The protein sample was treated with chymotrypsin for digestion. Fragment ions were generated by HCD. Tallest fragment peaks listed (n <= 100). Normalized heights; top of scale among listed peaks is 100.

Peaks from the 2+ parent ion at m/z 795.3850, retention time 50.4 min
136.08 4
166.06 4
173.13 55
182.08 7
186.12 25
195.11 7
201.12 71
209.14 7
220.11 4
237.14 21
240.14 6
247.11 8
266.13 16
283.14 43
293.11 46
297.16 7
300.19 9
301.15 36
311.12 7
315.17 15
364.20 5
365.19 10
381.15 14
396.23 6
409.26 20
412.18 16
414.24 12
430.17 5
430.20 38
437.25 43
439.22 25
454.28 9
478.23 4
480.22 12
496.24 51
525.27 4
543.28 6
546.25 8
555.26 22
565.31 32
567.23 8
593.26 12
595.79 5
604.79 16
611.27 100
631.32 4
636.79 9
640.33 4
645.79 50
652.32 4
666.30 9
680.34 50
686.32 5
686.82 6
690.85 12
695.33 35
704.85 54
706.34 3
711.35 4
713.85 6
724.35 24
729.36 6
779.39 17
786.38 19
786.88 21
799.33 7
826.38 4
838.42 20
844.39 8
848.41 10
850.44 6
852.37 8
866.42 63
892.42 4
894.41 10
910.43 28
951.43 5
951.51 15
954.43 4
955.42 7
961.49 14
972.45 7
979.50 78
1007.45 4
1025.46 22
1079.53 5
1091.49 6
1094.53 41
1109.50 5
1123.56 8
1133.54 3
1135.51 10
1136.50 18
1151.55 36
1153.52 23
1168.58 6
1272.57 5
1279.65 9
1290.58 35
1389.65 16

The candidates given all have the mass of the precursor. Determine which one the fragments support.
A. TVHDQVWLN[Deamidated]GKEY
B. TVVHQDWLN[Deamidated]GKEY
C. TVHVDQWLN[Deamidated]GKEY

It's B: TVVHQDWLN[Deamidated]GKEY. Looking at matched b and y ions, we get 18 for A, 25 for B and 20 for C.

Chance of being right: 99%
Ions assigned: 182.08 y1, 311.12 y2, 439.22 y3, 496.24 y4, 611.27 y5, 724.35 y6, 910.43 y7, 1025.46 y8, 1153.52 y9, 1290.58 y10, 645.79 y10++, 1389.65 y11, 695.33 y11++, 201.12 b2, 300.19 b3, 437.25 b4, 565.31 b5, 680.34 b6, 866.42 b7, 979.50 b8, 1094.53 b9, 1151.55 b10, 1279.65 b11, 640.33 b11++, 704.85 b12++, 293.11 y2-H2O, 478.23 y4-H2O, 593.26 y5-H2O, 706.34 y6-H2O, 892.42 y7-H2O, 1007.45 y8-H2O, 1135.51 y9-H2O, 1136.50 y9-NH3, 1272.57 y10-H2O, 636.79 y10-H2O++, 686.32 y11-H2O++, 848.41 b7-H2O, 961.49 b8-H2O, 1133.54 b10-H2O, 631.32 b11-H2O++, 173.13 a2, 409.26 a4, 838.42 a7, 951.51 a8, 1123.56 a10, 786.38 parent-H2O++, 186.12 internal-GK, 209.14 internal-VH-CO, 237.14 internal-VH, 266.13 internal-HQ, 297.16 internal-GKE-H2O, 301.15 internal-N[Deamidated]GK, 315.17 internal-GKE, 365.19 internal-VHQ, 381.15 internal-HQD, 414.24 internal-LN[Deamidated]GK, 430.17 internal-QDW, 430.20 internal-N[Deamidated]GKE, 480.22 internal-VHQD, 567.23 internal-HQDW, 136.08 imm(Y), 686.82 y11-H2O++ isotope, 786.88 parent-H2O++ isotope